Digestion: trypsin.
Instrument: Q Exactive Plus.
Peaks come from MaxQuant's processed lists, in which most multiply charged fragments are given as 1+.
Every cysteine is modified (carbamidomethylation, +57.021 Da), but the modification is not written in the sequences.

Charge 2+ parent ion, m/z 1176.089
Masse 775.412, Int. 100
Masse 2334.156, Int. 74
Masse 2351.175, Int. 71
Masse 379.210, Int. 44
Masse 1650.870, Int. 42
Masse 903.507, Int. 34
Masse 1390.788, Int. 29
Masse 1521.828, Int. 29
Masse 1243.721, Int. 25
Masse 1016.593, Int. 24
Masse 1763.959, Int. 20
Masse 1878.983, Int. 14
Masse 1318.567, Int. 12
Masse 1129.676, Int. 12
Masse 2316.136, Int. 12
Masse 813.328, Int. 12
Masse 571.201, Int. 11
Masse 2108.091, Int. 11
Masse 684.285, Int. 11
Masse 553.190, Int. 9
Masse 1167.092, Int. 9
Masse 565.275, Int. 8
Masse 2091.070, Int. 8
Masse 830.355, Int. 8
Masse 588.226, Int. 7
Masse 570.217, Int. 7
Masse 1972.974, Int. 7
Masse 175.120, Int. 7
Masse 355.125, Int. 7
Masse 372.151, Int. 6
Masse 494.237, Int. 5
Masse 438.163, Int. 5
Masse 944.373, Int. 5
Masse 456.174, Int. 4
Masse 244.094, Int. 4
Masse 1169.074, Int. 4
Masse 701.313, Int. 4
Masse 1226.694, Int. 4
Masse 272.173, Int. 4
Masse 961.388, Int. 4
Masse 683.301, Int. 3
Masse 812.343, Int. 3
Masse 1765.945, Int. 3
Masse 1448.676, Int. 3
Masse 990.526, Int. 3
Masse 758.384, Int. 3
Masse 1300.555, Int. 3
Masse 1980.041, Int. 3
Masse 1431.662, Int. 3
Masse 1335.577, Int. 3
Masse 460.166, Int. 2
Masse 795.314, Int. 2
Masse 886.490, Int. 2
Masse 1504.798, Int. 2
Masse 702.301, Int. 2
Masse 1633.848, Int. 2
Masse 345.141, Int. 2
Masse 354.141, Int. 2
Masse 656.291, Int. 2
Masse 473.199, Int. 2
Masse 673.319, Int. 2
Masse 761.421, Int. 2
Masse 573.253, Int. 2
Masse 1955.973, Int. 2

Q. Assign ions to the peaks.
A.
- y1, 175.120
- b2, 244.094
- DQT internal, 345.141
- b3-H2O, 354.141
- b3-NH3, 355.125
- b3, 372.151
- y3, 379.210
- b4-NH3, 456.174
- DQTD internal, 460.166
- b4, 473.199
- y4, 494.237
- y5, 565.275
- b5-H2O, 570.217
- b5-NH3, 571.201
- b5, 588.226
- a6, 673.319
- b6-H2O, 683.301
- b6-NH3, 684.285
- b6, 701.313
- y7-NH3, 758.384
- y13²⁺, 761.421
- y7, 775.412
- b7-H2O, 812.343
- b7-NH3, 813.328
- b7, 830.355
- y8, 903.507
- b8-NH3, 944.373
- b8, 961.388
- y17²⁺, 990.526
- y9, 1016.593
- y10, 1129.676
- precursor-H2O²⁺, 1167.092
- y11-NH3, 1226.694
- y11, 1243.721
- b11-NH3, 1318.567
- y12, 1390.788
- b12-NH3, 1431.662
- b12, 1448.676
- y13-NH3, 1504.798
- y13, 1521.828
- y14-NH3, 1633.848
- y14, 1650.870
- y15, 1763.959
- y16, 1878.983
- b17, 1972.974
- y17, 1980.041
- y18-NH3, 2091.070
- y18, 2108.091
- precursor, 2351.175

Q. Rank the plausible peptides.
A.
* QDQTDIEMFNLLKPIADGFR (prob. 0.99)

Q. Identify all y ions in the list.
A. y1, y3, y4, y5, y7, y8, y9, y10, y11, y12, y13, y14, y15, y16, y17 and y18.

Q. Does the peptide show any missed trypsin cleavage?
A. No site was missed.